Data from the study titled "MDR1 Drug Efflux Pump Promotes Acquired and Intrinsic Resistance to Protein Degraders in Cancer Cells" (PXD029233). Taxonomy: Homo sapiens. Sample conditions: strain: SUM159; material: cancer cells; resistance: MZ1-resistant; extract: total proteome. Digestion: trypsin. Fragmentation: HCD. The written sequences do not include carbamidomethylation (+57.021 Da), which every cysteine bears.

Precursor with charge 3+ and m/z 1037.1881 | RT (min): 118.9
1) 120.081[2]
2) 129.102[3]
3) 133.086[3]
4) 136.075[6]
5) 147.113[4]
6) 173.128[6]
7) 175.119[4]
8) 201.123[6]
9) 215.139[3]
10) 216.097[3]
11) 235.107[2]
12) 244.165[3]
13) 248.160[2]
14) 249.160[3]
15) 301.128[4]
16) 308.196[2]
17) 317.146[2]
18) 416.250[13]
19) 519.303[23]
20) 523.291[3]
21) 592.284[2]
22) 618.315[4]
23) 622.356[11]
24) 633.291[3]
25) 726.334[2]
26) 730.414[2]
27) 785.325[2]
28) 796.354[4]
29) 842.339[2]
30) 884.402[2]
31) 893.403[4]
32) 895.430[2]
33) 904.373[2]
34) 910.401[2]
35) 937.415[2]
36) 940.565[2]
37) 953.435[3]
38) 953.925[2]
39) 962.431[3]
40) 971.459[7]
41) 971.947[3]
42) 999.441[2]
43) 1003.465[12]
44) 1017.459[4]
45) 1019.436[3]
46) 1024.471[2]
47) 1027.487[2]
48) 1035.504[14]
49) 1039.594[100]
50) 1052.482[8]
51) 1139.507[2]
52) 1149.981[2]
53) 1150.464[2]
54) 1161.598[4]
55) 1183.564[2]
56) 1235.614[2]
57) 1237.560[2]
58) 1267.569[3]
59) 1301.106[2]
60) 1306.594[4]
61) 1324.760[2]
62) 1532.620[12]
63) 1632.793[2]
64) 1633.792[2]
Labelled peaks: 129.102 is y1-H2O, 147.113 is y1, 248.160 is y2, 249.160 is y5-H2O 2+, 308.196 is int(IPP), 317.146 is int(SQT), 416.250 is y4, 519.303 is y10 2+, 523.291 is int(PPLSQ), 622.356 is int(PPLSQV), 726.334 is b14-H2O 2+, 730.414 is y7, 785.325 is b7, 842.339 is b8, 884.402 is b17-H2O 2+, 893.403 is b17 2+, 1052.482 is b10, 1139.507 is b11, 1267.569 is b12, 1324.760 is y13
Proposed peptide: DSAHLM[Oxidation]NGPISQTTSQTSSIPPLSQVPATK
Posterior probability: 90%
Mods: oxidation on M6 | Chemical formula: C131H217N37O48S | Theoretical neutral mass: 3108.5397 Da | Share of listed intensity explained: 27% | Cleavages seen: 11 of 29 | Source protein: La-related protein 4B (LARP4B, Q92615) | Location: 23-52 | Organism: Homo sapiens | Precursor neutral mass: 3108.542 Da